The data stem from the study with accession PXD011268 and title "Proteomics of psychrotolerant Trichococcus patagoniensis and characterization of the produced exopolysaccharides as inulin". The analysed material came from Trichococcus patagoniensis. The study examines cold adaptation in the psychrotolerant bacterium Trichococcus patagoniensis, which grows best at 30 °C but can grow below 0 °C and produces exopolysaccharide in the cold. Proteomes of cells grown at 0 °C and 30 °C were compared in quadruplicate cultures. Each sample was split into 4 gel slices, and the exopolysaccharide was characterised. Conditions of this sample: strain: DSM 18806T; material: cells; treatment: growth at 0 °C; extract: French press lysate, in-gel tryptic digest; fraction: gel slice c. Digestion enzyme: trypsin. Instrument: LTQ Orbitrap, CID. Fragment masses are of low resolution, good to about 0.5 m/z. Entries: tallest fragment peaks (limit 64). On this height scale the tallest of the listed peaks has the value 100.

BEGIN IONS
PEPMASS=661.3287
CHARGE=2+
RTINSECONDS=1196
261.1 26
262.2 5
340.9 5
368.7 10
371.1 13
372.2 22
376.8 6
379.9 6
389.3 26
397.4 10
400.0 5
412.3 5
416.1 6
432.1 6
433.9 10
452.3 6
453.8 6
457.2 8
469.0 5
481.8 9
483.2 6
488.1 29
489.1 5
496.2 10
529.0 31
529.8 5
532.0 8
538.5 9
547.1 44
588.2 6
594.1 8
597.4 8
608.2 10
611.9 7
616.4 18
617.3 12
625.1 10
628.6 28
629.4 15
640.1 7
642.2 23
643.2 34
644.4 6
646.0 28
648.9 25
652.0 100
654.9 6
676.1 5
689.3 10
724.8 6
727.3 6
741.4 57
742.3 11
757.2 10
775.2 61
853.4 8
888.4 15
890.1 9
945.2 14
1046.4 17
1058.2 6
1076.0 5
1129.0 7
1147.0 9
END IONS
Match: AGM(ox)TGIEVDSVAR
Confidence in the match: high
Formula: C53H92N16O21S
Theoretical neutral mass: 1320.6344 Da
Precursor error: +6.4 ppm
Bonds covered: 7 of 12
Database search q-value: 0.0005
Taxon: Trichococcus patagoniensis
Measured neutral mass: 1320.643 Da
Order not shown by the fragments: A1-G2, V8-D9, S10-R13
What each peak is: 416.1: b5-H2O, 432.1: y4, 433.9: b5, 529.0: b6-H2O or y5-H2O, 547.1: y5 or b6, 597.4: y11++, 646.0: y6, 652.0: p-H2O++, 676.1: b7, 757.2: b8-H2O or y7-H2O, 775.2: y7, 888.4: y8, 945.2: y9, 1046.4: y10